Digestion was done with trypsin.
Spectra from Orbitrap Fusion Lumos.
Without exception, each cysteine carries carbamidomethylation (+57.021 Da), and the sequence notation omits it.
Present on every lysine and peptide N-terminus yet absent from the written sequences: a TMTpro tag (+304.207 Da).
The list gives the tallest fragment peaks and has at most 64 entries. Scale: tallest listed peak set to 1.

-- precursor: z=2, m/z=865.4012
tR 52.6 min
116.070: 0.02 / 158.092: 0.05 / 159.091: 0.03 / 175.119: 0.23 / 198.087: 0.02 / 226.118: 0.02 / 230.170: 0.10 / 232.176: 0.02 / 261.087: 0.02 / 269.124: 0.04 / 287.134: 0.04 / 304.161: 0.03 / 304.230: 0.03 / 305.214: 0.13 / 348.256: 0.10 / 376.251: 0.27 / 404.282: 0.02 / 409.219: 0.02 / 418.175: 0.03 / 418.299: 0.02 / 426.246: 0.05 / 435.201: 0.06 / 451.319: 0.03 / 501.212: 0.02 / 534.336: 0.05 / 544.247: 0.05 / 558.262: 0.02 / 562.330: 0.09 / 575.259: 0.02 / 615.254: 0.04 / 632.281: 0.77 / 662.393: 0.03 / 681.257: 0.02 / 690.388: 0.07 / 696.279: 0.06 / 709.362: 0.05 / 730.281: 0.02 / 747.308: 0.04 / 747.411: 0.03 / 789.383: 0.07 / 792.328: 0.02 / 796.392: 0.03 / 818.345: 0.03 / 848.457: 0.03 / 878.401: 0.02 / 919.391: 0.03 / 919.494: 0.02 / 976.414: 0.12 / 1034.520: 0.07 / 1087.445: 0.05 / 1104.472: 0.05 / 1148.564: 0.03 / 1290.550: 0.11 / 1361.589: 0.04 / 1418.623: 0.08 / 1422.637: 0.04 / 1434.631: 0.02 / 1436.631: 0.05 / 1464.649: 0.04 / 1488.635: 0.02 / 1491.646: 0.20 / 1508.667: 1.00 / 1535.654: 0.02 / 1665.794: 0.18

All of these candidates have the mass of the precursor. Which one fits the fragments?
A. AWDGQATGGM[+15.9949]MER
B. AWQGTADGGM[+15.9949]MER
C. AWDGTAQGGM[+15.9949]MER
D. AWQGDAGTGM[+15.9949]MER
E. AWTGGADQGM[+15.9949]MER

B (AWQGTADGGM[+15.9949]MER). Matched ions (b and y): 8 for A, 12 for B, 8 for C, 8 for D and 7 for E.

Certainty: secure, 99%
Peak labels: y(1)-NH3 158.092; imm. W 159.091; y(1) 175.119; y(2)-NH3 287.134; y(2) 304.161; whole tag 305.214; a(1) 348.256; b(1) 376.251; y(3)-NH3 418.175; y(3) 435.201; a(2) 534.336; b(2) 562.330; y(5)-CH4SO 575.259; y(6)-CH4SO 632.281; a(3) 662.393; b(3) 690.388; y(6) 696.279; y(7)-CH4SO 747.308; b(4) 747.411; y(8)-CH4SO 818.345; b(5) 848.457; y(9)-CH4SO 919.391; b(6) 919.494; y(10)-CH4SO 976.414; b(7) 1034.520; y(11)-CH4SO 1104.472; b(9) 1148.564; y(12)-CH4SO 1290.550